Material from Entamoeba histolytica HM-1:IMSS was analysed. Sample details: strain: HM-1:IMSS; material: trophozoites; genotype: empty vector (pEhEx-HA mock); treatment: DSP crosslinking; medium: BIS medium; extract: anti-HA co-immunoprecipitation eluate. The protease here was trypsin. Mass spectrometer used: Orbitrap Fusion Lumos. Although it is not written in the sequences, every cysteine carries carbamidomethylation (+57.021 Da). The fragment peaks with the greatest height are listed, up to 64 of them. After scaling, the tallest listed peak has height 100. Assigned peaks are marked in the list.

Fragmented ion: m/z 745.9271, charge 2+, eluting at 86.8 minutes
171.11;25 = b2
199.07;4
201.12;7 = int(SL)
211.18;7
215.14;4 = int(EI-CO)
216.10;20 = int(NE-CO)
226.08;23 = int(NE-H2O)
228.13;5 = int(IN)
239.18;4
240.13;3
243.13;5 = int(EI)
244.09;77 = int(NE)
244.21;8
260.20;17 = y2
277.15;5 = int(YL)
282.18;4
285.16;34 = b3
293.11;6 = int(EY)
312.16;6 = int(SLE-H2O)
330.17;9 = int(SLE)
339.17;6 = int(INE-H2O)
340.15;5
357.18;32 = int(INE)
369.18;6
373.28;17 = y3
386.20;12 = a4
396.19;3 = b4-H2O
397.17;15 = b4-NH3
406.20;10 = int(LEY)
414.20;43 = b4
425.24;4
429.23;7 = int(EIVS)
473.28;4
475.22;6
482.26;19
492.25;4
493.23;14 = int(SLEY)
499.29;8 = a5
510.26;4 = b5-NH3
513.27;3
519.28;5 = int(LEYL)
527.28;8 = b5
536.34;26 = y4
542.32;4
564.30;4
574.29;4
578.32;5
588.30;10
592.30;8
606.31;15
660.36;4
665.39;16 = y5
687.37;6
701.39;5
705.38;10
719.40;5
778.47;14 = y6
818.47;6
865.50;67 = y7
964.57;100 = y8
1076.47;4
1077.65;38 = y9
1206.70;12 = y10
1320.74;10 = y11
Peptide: GINEIVSLEYLLK
Match confidence: 99%
Other candidates: none
PTMs: none; Elemental formula: C69H115N15O21; Calculated monoisotopic mass: 1489.8392 Da; Mass error: +0.3 ppm; Explained intensity: 81%; Cleavages seen: 10 of 12; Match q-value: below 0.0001; From protein: SnoRNA binding protein, putative (EHI_183900, C4MAW3); Residues: 38-50